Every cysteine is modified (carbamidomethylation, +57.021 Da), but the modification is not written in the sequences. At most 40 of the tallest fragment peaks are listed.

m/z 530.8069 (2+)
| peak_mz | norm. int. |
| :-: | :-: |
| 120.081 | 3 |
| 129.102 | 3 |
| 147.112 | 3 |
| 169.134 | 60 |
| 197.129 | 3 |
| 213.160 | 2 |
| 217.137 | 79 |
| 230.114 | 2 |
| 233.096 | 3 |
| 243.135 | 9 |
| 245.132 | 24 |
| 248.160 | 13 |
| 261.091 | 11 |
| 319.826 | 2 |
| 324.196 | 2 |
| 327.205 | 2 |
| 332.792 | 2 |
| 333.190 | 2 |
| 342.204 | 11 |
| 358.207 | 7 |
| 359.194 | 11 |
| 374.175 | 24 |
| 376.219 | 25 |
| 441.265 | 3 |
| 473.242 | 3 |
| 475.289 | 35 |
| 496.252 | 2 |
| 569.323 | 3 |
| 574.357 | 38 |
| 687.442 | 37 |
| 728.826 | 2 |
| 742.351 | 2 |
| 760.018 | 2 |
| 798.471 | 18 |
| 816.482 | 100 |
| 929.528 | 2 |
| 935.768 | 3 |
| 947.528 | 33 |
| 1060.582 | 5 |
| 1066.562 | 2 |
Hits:
1. LMELVVQTK	99%
Elemental formula: C47H85N11O14S | Theoretical neutral mass: 1059.5998 Da | Mass error: -0.5 ppm | Intensity explained: 83% | Bonds covered: 8 of 8 | Measured neutral mass: 1059.599 Da | Residues whose order the peaks leave open: none
Fragment matches: {"y1-H2O": 129.10, "y1": 147.11, "internal-LV": 213.16, "a2": 217.14, "internal-QT": 230.11, "internal-ME-CO": 233.10, "internal-EL": 243.14, "b2": 245.13, "y2": 248.16, "internal-ME": 261.09, "internal-VVQ": 327.21, "internal-ELV": 342.20, "y3-H2O": 358.21, "y3-NH3": 359.19, "b3": 374.18, "y3": 376.22, "internal-MELV": 473.24, "y4": 475.29, "y5": 574.36, "y6": 687.44, "y7-H2O": 798.47, "y7": 816.48, "y8": 947.53}

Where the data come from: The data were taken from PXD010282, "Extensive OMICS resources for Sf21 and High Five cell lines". The study's record names Spodoptera frugiperda and Trichoplusia ni. Conditions of this sample: strain: High Five; material: cells; extract: tryptic peptides, high pH reversed-phase prefractionated; method: MaxQuant Andromeda peak list, HCD FTMS. The enzyme used for digestion was trypsin. Multiply charged fragments may be listed at their singly charged m/z, since the data were charge-deconvoluted.